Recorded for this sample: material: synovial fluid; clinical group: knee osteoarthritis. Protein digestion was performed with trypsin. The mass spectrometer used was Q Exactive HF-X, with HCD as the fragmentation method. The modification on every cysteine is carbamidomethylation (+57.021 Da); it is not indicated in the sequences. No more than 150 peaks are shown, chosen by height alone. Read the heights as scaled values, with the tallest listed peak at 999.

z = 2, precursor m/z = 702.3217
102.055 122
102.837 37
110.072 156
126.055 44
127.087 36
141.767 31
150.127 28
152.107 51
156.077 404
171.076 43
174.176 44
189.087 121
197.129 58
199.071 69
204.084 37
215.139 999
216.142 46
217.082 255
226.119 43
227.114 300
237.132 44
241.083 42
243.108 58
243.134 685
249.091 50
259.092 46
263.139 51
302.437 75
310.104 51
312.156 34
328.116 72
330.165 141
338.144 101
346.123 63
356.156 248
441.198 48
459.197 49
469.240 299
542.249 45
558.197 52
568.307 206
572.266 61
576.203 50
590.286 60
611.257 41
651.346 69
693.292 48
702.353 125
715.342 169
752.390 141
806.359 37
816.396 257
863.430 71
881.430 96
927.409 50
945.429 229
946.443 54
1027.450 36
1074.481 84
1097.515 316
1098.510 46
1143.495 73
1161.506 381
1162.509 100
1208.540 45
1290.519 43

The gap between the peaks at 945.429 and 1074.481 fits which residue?
The gap is 129.052, which matches glutamate (E), residue mass 129.043.

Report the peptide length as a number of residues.
It contains 12 residues.

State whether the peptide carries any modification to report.
Yes: oxidation on M7.

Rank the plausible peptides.
LESEETM(+15.99)VLEAH, 0.99

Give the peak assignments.
102.055 is imm(E) | 110.072 is imm(H) | 156.077 is y(1) | 189.087 is internal ES-CO | 199.071 is internal ES-H2O | 215.139 is a(2) | 216.142 is a(2) isotope | 217.082 is internal ES | 227.114 is y(2) | 241.083 is internal EE-H2O | 243.134 is b(2) | 249.091 is internal TM(+15.99) | 259.092 is internal EE | 312.156 is b(3)-H2O | 328.116 is internal ESE-H2O | 330.165 is b(3) | 338.144 is y(3)-H2O | 346.123 is internal ESE | 356.156 is y(3) | 441.198 is b(4)-H2O | 469.240 is y(4) | 568.307 is y(5) | 651.346 is y(6)-CH4SO | 715.342 is y(6) | 752.390 is y(7)-CH4SO | 816.396 is y(7) | 881.430 is y(8)-CH4SO | 945.429 is y(8) | 1074.481 is y(9) | 1097.515 is y(10)-CH4SO | 1098.510 is y(10)-CH4SO isotope | 1143.495 is y(10)-H2O | 1161.506 is y(10) | 1162.509 is y(10) isotope

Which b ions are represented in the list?
b2 and b3.